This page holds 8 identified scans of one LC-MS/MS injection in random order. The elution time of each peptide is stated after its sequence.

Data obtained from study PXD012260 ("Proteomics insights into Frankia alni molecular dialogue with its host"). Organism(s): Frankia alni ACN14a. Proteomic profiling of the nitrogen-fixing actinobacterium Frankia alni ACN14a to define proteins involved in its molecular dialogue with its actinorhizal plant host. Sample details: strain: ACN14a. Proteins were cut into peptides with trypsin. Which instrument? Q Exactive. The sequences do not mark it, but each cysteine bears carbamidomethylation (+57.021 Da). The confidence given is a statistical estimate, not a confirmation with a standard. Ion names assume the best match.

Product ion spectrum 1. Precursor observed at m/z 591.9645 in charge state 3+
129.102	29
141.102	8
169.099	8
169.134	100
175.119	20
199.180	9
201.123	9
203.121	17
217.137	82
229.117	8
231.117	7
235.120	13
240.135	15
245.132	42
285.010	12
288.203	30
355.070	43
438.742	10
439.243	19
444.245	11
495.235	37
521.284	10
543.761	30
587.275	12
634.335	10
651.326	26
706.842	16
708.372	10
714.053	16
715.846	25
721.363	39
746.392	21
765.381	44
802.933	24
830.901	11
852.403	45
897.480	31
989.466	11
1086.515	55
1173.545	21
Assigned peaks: y1 175.119, int(VE-CO) 201.123, int(MV-CO) 203.121, a2 217.137, int(VE) 229.117, int(MV) 231.117, int(PH) 235.120, b2 245.132, int(VEKS) 444.245, y8^2+ 495.235, y4 521.284, y9^2+ 543.761, y10^2+ 587.275, y11^2+ 651.326, y12-H2O^2+ 706.842, y12^2+ 715.846, y6 721.363, y13^2+ 765.381, y14^2+ 830.901, y7 852.403, y8 989.466, y9 1086.515, y10 1173.545
Interpretation: LMVEKSPHMEAFQAR (prob. 99%)
RT (min): 29.2

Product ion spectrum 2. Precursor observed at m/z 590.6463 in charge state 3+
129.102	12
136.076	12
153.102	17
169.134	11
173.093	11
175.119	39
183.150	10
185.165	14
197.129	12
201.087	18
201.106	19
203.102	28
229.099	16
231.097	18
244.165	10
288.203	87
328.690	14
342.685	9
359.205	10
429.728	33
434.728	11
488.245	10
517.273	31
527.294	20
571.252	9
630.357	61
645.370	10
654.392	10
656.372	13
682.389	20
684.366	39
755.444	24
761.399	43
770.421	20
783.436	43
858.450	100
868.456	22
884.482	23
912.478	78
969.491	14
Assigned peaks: int(PV-CO) 169.134, y1 175.119, int(PV) 197.129, int(PM-CO) 201.106, a2 203.102, int(PM) 229.099, b2 231.097, y2 288.203, b6^2+ 342.685, y7^2+ 429.728, b4 488.245, y4 517.273, int(PMLND) 571.252, y5 630.357, a6 656.372, b6 684.366, a7 755.444, y6 761.399, y13^2+ 770.421, b7 783.436, y7 858.450, a8 884.482, b8 912.478, y8-H2O 969.491
Interpretation: TETRPVVEPMLNDLR (prob. 99%)
RT (min): 42.3

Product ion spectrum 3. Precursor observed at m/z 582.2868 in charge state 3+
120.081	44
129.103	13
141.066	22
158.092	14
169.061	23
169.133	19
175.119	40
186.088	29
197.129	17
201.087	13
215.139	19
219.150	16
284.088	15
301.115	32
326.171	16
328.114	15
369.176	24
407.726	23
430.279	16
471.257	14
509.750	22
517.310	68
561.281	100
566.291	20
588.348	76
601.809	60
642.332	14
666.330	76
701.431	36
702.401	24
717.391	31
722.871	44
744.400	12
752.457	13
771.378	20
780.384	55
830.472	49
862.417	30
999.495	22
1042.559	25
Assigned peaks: a2 158.092, b2-NH3 169.061, y1 175.119, b2 186.088, int(EA) 201.087, b3-NH3 284.088, b3 301.115, y8^2+ 509.750, y5 561.281, y9^2+ 566.291, y10^2+ 601.809, y11^2+ 666.330, y12^2+ 722.871, y13-H2O^2+ 771.378, y13^2+ 780.384
Interpretation: ANDLEALWRDPAMSR (prob. 99%)
Likely co-fragmented peptide: VFKGGVEPVEIASALAR, charge 3, m/z 581.66; its peaks: y4 430.279, y5 517.310, b6 588.348, y7 701.431, b7 717.391, y8 830.472, b10 1042.559
RT (min): 50.2

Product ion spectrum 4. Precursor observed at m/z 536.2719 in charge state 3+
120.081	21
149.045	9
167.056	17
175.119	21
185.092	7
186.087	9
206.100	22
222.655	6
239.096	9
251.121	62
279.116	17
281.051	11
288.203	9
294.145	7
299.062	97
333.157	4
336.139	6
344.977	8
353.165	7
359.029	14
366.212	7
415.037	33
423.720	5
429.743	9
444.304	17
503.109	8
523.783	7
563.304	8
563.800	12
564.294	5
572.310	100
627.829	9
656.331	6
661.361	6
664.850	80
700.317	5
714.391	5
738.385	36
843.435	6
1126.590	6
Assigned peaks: imm(F) 120.081, y1 175.119, int(PS) 185.092, int(GQ) 186.087, y3^2+ 222.655, a2 251.121, b2 279.116, y2 288.203, int(FGQ) 333.157, b3 336.139, y6^2+ 366.212, y3 444.304, y9^2+ 523.783, y10-H2O^2+ 563.304, y10-NH3^2+ 563.800, y10^2+ 572.310, y11-NH3^2+ 627.829, y12-NH3^2+ 656.331, y12^2+ 664.850, y6-NH3 714.391, y13^2+ 738.385, y7-NH3 843.435, y10-NH3 1126.590
Interpretation: MFGQPSVETADRLR (prob. 99%)
RT (min): 35.2

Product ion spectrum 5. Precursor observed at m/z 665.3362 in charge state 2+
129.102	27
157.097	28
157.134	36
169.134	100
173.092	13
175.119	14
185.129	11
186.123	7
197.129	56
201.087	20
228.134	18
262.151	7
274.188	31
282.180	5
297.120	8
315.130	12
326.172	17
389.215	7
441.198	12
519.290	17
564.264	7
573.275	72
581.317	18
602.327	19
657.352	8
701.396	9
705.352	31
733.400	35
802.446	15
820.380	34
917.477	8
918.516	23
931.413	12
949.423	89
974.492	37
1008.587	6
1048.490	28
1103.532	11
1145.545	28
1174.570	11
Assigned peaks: a2 157.134, int(PV-CO) 169.134, y1 175.119, b2 185.129, int(PV) 197.129, y2 262.151, b3 282.180, int(PVE) 326.172, int(PVED) 441.198, y5 519.290, y11-H2O^2+ 564.264, y11^2+ 573.275, y7 705.352, y8 820.380, y9-H2O 931.413, y9 949.423, y10 1048.490, y11 1145.545
Interpretation: ALPVEDGESAVSR (prob. 99%)
Likely co-fragmented peptide: GVAEGDTVNVDVR, charge 2, m/z 665.83; its peaks: b2 157.097, b3 228.134, y2 274.188, y3 389.215, y5 602.327, y6 701.396, y7 802.446, y9 974.492, y10 1103.532, y11 1174.570
RT (min): 31.1

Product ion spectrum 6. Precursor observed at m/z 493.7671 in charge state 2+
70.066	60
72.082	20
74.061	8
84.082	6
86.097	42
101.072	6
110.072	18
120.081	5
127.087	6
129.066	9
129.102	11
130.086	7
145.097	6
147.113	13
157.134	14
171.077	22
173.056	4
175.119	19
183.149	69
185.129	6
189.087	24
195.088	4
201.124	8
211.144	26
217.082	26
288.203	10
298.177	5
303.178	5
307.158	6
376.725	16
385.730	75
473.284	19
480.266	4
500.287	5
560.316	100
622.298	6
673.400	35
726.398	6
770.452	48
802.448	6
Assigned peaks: imm(P) 70.066, a1 74.061, imm(L/I) 86.097, imm(Q) 101.072, y1 175.119, int(PL-CO) 183.149, a2 189.087, int(LS) 201.124, int(PL) 211.144, b2 217.082, int(PLS) 298.177, y2 303.178, y7-H2O^2+ 376.725, y7^2+ 385.730, y4 473.284, y5 560.316, y6 673.400, y7 770.452
Interpretation: TDPLSGLQR (prob. 99%)
RT (min): 35.4

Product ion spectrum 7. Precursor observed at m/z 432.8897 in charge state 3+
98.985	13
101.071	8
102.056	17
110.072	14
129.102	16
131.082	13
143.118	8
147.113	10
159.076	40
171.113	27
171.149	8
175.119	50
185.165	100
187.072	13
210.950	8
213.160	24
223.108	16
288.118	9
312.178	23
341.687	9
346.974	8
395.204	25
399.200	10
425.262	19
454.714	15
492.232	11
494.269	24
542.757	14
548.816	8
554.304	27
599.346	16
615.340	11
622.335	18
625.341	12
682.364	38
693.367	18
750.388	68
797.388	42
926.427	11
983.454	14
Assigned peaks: imm(E) 102.056, imm(H) 110.072, int(TG-CO) 131.082, int(TG) 159.076, y1 175.119, a2 185.165, int(GE) 187.072, b2 213.160, int(TGE) 288.118, y2 312.178, y6^2+ 341.687, y7^2+ 399.200, y3 425.262, y8-H2O^2+ 454.714, y9^2+ 492.232, y10^2+ 542.757, y4 554.304, y5 625.341, y6 682.364, y7 797.388, y8 926.427, y9 983.454
Interpretation: LVTGEDGAELHR (prob. 99%)
RT (min): 21.6

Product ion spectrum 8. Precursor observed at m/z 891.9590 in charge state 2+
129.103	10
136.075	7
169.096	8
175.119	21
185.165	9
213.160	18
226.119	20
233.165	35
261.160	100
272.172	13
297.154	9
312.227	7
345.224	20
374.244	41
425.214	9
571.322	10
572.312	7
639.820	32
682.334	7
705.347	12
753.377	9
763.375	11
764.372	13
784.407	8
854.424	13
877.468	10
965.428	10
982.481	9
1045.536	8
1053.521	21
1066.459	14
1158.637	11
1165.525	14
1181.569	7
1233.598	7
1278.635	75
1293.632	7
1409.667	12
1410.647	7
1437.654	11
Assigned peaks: y1-H2O 129.103, imm(Y) 136.075, int(PQ) 226.119, a2 233.165, b2 261.160, int(PQA) 297.154, b3 374.244, int(PQAQ) 425.214, y12^2+ 639.820, y6 682.334, y13^2+ 705.347, y7 753.377, b7-NH3 784.407, y8 854.424, y9 982.481, y10 1053.521, y11 1181.569, y12 1278.635, y13 1409.667
Interpretation: FLIMPQAQTATAYAEK (prob. 99%)
RT (min): 50.9